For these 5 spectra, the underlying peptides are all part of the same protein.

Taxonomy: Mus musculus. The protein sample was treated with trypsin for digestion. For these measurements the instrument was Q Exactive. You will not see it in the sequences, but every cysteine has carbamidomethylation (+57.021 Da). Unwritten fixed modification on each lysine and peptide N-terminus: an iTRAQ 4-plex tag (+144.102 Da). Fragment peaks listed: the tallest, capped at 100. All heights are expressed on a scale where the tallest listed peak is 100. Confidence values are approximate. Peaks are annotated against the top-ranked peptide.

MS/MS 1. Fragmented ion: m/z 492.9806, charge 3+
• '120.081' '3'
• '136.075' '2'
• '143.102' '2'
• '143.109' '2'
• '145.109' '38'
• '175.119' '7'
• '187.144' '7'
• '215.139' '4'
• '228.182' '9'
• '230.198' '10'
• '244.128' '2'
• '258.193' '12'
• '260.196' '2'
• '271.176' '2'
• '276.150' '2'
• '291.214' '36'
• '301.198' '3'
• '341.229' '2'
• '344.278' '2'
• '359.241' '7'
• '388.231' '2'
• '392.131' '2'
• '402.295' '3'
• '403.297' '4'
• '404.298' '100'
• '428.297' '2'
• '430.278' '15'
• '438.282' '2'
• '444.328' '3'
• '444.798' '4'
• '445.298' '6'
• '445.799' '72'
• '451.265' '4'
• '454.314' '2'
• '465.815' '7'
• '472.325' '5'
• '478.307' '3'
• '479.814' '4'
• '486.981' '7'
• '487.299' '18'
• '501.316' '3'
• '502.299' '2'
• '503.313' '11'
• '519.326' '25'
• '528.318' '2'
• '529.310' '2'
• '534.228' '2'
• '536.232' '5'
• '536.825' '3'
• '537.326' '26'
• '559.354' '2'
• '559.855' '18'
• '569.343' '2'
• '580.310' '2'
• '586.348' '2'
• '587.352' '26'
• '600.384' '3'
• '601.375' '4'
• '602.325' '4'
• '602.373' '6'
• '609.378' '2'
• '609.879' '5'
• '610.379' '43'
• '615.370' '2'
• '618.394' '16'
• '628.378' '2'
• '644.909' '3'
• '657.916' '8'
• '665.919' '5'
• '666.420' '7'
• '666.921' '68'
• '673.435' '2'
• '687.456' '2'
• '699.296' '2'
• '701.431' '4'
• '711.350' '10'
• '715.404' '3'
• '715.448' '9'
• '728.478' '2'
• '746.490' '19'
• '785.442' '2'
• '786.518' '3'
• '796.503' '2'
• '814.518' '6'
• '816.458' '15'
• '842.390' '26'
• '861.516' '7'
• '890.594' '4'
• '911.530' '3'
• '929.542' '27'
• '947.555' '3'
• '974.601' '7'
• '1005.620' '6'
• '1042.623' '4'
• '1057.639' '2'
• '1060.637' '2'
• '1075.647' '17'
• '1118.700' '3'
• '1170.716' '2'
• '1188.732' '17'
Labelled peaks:
- 291.214: y1 +K
- 404.298: y2 +L
- 519.326: y3 +D
- 618.394: y4 +V
- 890.594: y5 +K
- 445.799: y5^2
- 1005.620: y6 +D
- 503.313: y6^2
- 1118.700: y7 +L
- 559.855: y7^2
- 610.379: y8^2 +T
- 258.193: b1 +L
- 359.241: b2 +T
- 472.325: b3 +L
- 587.352: b4 +D
- 430.278: b5^2 +K
- 479.814: b6^2 +V
- 537.326: b7^2 +D
- 501.316: y3-18
- 502.299: y3-17
- 600.384: y4-18
- 341.229: b2-18
- 454.314: b3-18
- 569.343: b4-18
- 528.318: b7-18^2
- 230.198: a1
- 444.328: a3
- 559.354: a4
- 486.981: parent-18^3
- 187.144: int(TL-28)
- 215.139: int(TL)
- 388.231: int(DK)
- 487.299: int(DKV)
- 602.325: int(DKVD)
- 145.109: tag ion
Rank 1: LTLDKVDLK, probability 99%

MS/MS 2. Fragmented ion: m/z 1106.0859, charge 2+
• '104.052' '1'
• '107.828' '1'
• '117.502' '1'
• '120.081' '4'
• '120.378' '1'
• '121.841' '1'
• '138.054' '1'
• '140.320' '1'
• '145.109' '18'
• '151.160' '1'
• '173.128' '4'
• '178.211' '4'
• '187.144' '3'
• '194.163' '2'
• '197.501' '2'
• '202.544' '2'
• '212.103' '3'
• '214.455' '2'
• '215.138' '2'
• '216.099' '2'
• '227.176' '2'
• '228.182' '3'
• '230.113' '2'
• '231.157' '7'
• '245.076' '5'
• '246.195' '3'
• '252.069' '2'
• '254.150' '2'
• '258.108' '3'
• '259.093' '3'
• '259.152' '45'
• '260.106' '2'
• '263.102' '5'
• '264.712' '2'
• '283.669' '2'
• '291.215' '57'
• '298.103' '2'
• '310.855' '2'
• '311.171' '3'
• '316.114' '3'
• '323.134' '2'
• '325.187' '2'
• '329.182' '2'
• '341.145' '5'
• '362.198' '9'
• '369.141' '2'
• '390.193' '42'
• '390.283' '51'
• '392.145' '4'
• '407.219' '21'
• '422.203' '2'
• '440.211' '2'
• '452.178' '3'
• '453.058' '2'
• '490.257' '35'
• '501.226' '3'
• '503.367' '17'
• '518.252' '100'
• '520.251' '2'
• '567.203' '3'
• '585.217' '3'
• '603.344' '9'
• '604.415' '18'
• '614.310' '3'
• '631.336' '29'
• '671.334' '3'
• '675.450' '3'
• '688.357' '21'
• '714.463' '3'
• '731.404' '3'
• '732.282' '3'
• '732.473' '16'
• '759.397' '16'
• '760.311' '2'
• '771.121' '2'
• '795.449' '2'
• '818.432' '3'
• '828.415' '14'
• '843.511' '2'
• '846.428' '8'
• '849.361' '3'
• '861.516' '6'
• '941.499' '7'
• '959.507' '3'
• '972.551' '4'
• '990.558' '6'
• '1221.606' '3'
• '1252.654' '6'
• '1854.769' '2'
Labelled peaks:
- 291.215: y1 +K
- 390.283: y2 +V
- 503.367: y3 +I
- 604.415: y4 +T
- 675.450: y5 +A
- 732.473: y6 +G
- 861.516: y7 +E
- 990.558: y8 +E
- 1252.654: y10 +FD
- 259.152: b1 +N
- 390.193: b2 +M
- 518.252: b3 +Q
- 631.336: b4 +I
- 688.357: b5 +G
- 759.397: b6 +A
- 846.428: b7 +S
- 959.507: b8 +L
- 1221.606: b10 +FD
- 714.463: y6-18
- 843.511: y7-18
- 972.551: y8-18
- 501.226: b3-17
- 614.310: b4-17
- 671.334: b5-17
- 828.415: b7-18
- 941.499: b8-18
- 231.157: a1
- 362.198: a2
- 490.257: a3
- 603.344: a4
- 731.404: a6
- 818.432: a7
- 187.144: int(TI-28)
- 212.103: int(GAT-18)
- 215.138: int(TI)
- 216.099: int(GAS)
- 230.113: int(GAT)
- 245.076: int(DE)
- 258.108: int(EGA)
- 259.093: int(EE)
- 260.106: int(MQ)
- 263.102: int(FD)
- 298.103: int(EEG-18)
- 316.114: int(EEG)
- 329.182: int(IGAS)
- 392.145: int(FDE)
- 104.052: M immonium
- 120.081: F immonium
- 145.109: tag ion
Rank 1: NMQIGASLFDEEGATIVK, probability 99%

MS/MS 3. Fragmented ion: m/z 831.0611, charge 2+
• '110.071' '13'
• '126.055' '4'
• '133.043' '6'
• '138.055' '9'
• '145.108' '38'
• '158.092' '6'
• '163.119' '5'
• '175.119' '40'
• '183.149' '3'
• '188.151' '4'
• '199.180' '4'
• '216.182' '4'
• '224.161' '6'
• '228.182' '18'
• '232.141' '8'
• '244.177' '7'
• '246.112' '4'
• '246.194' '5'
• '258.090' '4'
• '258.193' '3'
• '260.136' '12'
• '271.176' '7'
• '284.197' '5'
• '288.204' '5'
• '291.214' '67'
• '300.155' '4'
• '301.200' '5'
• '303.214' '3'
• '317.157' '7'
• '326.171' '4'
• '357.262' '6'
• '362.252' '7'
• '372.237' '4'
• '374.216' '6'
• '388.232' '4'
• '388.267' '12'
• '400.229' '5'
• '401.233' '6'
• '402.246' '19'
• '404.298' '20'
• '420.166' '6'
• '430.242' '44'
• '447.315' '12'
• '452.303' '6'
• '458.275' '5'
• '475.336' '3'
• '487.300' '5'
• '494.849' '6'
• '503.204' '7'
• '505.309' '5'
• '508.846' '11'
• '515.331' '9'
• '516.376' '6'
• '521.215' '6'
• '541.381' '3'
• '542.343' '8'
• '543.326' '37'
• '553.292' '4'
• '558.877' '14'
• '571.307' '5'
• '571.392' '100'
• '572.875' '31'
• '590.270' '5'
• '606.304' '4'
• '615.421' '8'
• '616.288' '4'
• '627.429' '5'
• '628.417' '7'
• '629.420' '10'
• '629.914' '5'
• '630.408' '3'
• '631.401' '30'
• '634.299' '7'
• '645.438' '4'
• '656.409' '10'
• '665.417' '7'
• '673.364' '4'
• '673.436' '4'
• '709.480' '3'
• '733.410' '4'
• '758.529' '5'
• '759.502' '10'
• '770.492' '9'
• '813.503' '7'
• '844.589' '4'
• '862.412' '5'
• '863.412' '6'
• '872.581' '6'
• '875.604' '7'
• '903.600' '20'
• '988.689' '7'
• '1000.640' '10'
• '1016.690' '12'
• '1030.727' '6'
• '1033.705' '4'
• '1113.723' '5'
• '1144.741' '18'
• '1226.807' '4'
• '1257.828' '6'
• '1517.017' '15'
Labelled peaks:
- 291.214: y1 +K
- 404.298: y2 +I
- 645.438: y4 +QL
- 758.529: y5 +I
- 1030.727: y6 +K
- 709.480: y8^2 +KD
- 244.177: b1 +V
- 516.376: b2 +K
- 631.401: b3 +D
- 903.600: b4 +K
- 452.303: b4^2
- 1016.690: b5 +I
- 508.846: b5^2
- 1144.741: b6 +Q
- 572.875: b6^2
- 1257.828: b7 +L
- 629.420: b7^2
- 627.429: y4-18
- 628.417: y4-17
- 216.182: a1
- 875.604: a4
- 988.689: a5
- 145.108: tag ion
Rank 1: VKDKIQLIK, probability 99%

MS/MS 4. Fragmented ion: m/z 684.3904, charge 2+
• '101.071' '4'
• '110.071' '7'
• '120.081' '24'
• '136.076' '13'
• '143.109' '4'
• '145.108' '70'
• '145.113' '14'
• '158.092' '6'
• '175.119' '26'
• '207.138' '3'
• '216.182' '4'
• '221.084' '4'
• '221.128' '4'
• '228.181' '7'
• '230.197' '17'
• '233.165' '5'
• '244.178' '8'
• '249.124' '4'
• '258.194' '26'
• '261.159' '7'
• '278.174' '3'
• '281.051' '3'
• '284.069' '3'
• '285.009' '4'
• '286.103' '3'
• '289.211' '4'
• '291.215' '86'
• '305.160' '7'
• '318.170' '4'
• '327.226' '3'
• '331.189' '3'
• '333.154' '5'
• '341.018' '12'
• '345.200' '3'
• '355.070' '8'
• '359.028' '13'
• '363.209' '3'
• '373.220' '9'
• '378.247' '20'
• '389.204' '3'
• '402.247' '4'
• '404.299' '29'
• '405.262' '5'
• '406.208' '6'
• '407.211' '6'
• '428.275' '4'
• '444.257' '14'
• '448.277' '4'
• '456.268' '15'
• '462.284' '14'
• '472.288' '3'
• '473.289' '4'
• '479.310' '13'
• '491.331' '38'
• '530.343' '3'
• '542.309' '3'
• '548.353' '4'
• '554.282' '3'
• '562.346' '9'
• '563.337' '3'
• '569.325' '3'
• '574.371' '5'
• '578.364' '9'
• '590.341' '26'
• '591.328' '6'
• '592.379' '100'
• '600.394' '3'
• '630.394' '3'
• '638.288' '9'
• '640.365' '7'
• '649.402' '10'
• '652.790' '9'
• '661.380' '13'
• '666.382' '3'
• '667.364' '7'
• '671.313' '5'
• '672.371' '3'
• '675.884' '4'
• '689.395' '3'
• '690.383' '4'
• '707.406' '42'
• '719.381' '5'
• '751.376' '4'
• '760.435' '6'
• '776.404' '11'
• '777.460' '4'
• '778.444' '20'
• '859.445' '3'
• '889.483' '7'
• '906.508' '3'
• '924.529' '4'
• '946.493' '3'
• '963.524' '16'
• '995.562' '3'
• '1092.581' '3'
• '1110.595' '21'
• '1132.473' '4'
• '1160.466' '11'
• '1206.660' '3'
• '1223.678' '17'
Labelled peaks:
- 291.215: y1 +K
- 378.247: y2 +S
- 491.331: y3 +L
- 578.364: y4 +S
- 649.402: y5 +A
- 777.460: y6 +Q
- 924.529: y7 +F
- 995.562: y8 +A
- 244.178: b1 +V
- 373.220: b2 +E
- 444.257: b3 +A
- 591.328: b4 +F
- 719.381: b5 +Q
- 760.435: y6-17
- 906.508: y7-18
- 859.445: b7-18
- 216.182: a1
- 675.884: parent-17^2
- 101.071: Q immonium
- 120.081: F immonium
- 145.108: tag ion
Rank 1: VEAFQASLSK, probability 99%

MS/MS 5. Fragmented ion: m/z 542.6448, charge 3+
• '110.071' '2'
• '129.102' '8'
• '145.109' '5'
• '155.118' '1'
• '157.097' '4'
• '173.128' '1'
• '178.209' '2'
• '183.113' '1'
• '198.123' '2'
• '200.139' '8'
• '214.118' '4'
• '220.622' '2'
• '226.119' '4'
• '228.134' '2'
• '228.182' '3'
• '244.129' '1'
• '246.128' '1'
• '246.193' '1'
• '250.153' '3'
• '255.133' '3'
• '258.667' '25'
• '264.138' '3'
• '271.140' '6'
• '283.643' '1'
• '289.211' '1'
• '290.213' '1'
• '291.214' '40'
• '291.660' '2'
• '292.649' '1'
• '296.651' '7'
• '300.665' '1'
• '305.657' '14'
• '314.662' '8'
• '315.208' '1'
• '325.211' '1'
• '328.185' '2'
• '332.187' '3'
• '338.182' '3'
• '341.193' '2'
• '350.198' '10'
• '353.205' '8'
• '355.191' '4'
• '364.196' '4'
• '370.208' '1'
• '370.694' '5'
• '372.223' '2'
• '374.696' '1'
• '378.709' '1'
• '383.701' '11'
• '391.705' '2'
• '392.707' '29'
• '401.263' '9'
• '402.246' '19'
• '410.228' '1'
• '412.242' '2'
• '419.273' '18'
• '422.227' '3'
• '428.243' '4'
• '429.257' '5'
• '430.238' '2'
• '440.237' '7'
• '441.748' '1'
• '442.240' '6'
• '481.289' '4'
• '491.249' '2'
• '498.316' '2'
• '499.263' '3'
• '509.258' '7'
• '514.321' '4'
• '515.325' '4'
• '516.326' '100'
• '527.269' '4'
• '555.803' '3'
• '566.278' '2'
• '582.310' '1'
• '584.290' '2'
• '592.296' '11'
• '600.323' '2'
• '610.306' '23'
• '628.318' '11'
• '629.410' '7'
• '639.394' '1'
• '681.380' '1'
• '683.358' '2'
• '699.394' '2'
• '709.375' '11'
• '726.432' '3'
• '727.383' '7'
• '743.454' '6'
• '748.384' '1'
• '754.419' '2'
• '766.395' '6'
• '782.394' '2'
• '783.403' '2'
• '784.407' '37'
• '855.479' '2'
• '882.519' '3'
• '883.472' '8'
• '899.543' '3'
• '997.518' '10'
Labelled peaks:
- 291.214: y1 +K
- 419.273: y2 +Q
- 516.326: y3 +P
- 258.667: y3^2
- 629.410: y4 +L
- 315.208: y4^2
- 743.454: y5 +N
- 899.543: y7 +GV
- 353.205: b2 +AH
- 440.237: b3 +S
- 220.622: b3^2
- 527.269: b4 +S
- 264.138: b4^2
- 628.318: b5 +T
- 314.662: b5^2
- 727.383: b6 +V
- 364.196: b6^2
- 784.407: b7 +G
- 392.707: b7^2
- 883.472: b8 +V
- 442.240: b8^2
- 997.518: b9 +N
- 499.263: b9^2
- 555.803: b10^2 +L
- 401.263: y2-18
- 402.246: y2-17
- 498.316: y3-18
- 250.153: y3-17^2
- 726.432: y5-17
- 882.519: y7-17
- 422.227: b3-18
- 509.258: b4-18
- 255.133: b4-18^2
- 610.306: b5-18
- 305.657: b5-18^2
- 709.375: b6-18
- 355.191: b6-18^2
- 766.395: b7-18
- 383.701: b7-18^2
- 325.211: a2
- 412.242: a3
- 600.323: a5
- 699.394: a6
- 855.479: a8
- 129.102: int(VG-28)
- 157.097: int(VG)
- 198.123: int(PQ-28)
- 200.139: int(NL-28)
- 214.118: int(VN)
- 226.119: int(PQ)
- 228.134: int(NL)
- 271.140: int(GVN)
- 370.208: int(VGVN)
- 110.071: H immonium
- 145.109: tag ion
Rank 1: AHSSTVGVNLPQK, probability 99%

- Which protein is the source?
  Phosphoglycerate kinase 2 (Pgk2, P09041).

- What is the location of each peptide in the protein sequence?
  LTLDKVDLK (7-15), VEAFQASLSK (147-156), AHSSTVGVNLPQK (172-184), VKDKIQLIK (217-225), NMQIGASLFDEEGATIVK (250-267).

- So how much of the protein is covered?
  The protein has 417 residues and they cover 59 of them (14%).